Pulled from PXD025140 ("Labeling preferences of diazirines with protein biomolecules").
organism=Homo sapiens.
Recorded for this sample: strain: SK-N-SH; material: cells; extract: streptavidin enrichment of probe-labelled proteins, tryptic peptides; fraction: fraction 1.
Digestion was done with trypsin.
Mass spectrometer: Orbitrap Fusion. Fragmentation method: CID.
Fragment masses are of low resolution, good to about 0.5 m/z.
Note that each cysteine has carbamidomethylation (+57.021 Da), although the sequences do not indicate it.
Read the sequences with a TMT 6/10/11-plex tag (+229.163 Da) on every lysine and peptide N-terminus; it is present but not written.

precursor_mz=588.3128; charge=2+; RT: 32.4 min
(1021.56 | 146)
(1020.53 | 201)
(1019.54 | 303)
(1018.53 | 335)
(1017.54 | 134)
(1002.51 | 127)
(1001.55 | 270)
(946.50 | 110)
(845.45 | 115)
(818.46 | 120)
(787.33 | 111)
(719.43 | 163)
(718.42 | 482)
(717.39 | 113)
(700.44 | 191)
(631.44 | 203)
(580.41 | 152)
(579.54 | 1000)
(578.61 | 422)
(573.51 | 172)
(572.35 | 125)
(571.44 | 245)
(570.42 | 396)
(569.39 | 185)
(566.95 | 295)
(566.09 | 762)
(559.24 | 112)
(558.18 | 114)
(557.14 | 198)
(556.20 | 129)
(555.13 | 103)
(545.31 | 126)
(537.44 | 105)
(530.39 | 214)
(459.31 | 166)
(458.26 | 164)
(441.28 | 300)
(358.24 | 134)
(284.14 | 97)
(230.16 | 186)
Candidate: GATATSPGER
Estimated confidence: near certain
Elemental formula: C45[13C]4H83N14[15N]O18 | Calculated monoisotopic mass: 1174.6145 Da | Error: -2.9 ppm | Protein match: Adenosine 3'-phospho 5'-phosphosulfate transporter 1 (SLC35B2, Q8TB61) | Species: Homo sapiens | Residues whose order the peaks leave open: G1-A2, P7-E9
Assignments: 458.26: y4, 545.31: y5, 717.39: y7, 818.46: y8, 358.24: b2, 459.31: b3, 530.39: b4, 631.44: b5, 718.42: b6, 1001.55: b9, 441.28: b3-18, 700.44: b6-18, 579.54: precursor-18^2, 719.43: b6 13C, 1002.51: b9 13C